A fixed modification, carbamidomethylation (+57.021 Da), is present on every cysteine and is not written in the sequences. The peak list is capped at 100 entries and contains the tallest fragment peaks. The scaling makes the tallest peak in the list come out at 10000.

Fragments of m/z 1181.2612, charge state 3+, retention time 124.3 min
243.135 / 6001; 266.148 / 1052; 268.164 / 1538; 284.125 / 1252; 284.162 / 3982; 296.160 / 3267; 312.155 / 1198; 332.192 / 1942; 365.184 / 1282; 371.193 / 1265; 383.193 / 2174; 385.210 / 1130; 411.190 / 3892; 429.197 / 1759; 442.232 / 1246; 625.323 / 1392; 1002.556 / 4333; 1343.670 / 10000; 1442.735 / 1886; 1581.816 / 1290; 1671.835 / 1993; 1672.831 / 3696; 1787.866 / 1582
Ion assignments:
332.19 y4
1002.56 y10
1343.67 y13 +PED
1442.74 y14 +V
1671.84 y16 +TQ
243.14 b2 +EI
429.20 b4 +AD
625.32 b6 +PV
296.16 b3-H2O
411.19 b4-H2O
266.15 int PVS-H2O
284.13 int ADP
284.16 int PVS
312.16 int DPV
371.19 int IADA
383.19 int ADPV
385.21 int PVST
1672.83 y16 iso1
Possible sequences:
  EIADPVSTSIADALTSALDTQVPEDMRGVVQGAGK	0.60
  another sequence or form	0.40
Neutral mass: 3540.762 Da

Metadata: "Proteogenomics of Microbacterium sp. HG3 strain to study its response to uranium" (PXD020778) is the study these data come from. Sample species: Microbacterium sp. The sample: strain: HG3. The sample was digested using trypsin. Instrument | Q Exactive HF.